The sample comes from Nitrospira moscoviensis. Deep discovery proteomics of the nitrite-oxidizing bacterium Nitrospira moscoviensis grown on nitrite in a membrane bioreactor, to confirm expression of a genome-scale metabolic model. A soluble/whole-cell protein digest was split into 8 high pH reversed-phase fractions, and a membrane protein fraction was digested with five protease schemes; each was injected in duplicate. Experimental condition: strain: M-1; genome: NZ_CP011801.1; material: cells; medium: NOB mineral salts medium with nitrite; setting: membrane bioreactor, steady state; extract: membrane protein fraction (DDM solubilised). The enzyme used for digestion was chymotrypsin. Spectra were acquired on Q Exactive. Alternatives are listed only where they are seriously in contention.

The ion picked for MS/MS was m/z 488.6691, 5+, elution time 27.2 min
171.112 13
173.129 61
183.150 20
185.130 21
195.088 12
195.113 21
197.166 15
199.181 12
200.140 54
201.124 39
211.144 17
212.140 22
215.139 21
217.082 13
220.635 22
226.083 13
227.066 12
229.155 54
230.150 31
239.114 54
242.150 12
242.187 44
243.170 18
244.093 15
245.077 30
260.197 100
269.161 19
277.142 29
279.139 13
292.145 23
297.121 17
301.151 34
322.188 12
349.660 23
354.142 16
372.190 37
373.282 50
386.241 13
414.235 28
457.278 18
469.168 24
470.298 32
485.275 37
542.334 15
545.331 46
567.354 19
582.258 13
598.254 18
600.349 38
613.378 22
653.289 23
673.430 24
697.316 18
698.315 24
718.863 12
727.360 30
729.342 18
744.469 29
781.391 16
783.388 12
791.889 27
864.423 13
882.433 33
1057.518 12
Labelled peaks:
212.140 → b2-H2O+
230.150 → b2+
242.187 → y2-H2O+
243.170 → y2-NH3+
260.197 → y2+
292.145 → b5++
301.151 → internal-KGD
349.660 → b6++
354.142 → internal-THD
372.190 → internal-AKGD
373.282 → y3+
414.235 → internal-KGDI
457.278 → internal-KSLQ
469.168 → internal-THDD
470.298 → y4-H2O+
545.331 → y5+
673.430 → y6+
698.315 → b6+
718.863 → b13-NH3++
744.469 → y7+
791.889 → b14++
864.423 → b8-H2O+
882.433 → b8+
Call: TKTHDDLAKSLQDEIAKGDIKL (near certain)
Molecular formula: C105H179N29O37; Calculated mass: 2438.3017 Da; Precursor mass error: +3.0 ppm; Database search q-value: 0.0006; Organism: Nitrospira moscoviensis; Neutral mass: 2438.309 Da; Stretches of unproven order: T1-K2, T3-D5, L7-A8, K9-E14, G18-D19, K21-L22